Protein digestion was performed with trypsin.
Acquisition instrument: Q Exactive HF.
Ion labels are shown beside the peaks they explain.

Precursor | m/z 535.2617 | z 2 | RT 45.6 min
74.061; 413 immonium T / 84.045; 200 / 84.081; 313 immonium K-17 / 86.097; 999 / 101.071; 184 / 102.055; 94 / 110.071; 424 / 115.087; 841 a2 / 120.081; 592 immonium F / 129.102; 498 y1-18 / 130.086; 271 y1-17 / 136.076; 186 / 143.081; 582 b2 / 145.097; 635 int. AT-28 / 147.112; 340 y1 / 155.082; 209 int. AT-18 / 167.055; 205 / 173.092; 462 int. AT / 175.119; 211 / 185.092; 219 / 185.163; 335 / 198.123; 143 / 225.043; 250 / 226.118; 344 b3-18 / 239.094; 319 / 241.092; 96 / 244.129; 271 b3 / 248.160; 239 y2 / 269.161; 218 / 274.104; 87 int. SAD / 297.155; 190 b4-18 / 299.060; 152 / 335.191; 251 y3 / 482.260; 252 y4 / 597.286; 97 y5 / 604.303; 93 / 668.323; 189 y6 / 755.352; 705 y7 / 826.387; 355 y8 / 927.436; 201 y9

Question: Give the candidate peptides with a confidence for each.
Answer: AATASADFSTK [99%]

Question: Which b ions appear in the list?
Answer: b2 and b3.

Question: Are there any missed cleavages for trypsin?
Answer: None present.

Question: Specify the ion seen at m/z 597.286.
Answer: m/z 597.286 is labelled y5, which refers to the last 5 residues (DFSTK), charge 1+.

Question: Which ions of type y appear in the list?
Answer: y1, y2, y3, y4, y5, y6, y7, y8 and y9.